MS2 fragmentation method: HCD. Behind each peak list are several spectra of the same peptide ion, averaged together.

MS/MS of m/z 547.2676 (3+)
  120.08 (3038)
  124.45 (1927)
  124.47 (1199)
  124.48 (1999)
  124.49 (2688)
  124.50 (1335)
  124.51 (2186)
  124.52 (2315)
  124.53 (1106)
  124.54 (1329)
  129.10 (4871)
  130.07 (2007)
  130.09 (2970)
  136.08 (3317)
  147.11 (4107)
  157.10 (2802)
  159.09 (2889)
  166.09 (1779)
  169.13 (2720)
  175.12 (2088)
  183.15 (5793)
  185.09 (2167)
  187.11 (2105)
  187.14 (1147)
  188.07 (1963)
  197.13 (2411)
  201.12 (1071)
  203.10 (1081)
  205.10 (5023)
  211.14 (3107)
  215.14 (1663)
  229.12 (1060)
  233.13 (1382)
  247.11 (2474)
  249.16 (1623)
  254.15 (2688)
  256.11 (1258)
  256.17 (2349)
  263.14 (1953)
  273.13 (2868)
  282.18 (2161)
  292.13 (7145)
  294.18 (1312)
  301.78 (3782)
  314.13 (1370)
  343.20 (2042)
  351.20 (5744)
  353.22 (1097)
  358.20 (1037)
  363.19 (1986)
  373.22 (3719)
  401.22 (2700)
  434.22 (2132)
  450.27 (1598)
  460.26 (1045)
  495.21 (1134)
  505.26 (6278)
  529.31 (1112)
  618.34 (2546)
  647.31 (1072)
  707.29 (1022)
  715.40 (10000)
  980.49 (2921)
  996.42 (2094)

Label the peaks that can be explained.
y1 +K (147.11); y3 +SE (363.19); y4 +A (434.22); y5 +A (505.26); y6 +I (618.34); y7 +P (715.40); y7 2+ (358.20); b2 +TT (203.10); b4 +EY (495.21); y1-H2O (129.10); y1-NH3 (130.09); b2-H2O (185.09); b3-H2O (314.13); int(IAA) (256.17); int(PIA) (282.18); int(IAAS) (343.20); int(PIAA) (353.22); imm. Y (136.08)

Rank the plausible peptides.
TTEYIDAMPIAASEK 99%

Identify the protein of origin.
Glucans biosynthesis glucosyltransferase H (mdoH, P62517), residues 4 to 18.

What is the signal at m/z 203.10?
m/z 203.10 is assigned as b2, that is, the first 2 residues (TT), charge 1+.

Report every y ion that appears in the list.
y1, y3, y4, y5, y6 and y7.